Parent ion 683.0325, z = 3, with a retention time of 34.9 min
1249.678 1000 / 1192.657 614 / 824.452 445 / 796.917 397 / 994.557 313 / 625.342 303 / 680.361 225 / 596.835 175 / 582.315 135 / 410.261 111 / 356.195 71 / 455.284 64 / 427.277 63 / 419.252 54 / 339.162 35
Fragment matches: 419.252 y3, 582.315 y4, 824.452 y6, 994.557 y8, 1192.657 y10, 596.835 y10++, 1249.678 y11, 625.342 y11++, 796.917 y15++, 356.195 b4, 680.361 y12-H2O++, 339.162 b4-NH3
Possible sequences: {"LGANVGSAQGPTGLGK(+57.02)YLMR": "weak, 40%"}

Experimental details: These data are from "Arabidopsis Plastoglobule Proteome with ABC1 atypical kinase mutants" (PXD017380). Sampled organism(s): Arabidopsis thaliana. The sample: strain: Col-0; time: 2.5 weeks growth; medium: soil, 16 hour photoperiod. The digesting enzyme was trypsin. Which instrument? Q Exactive.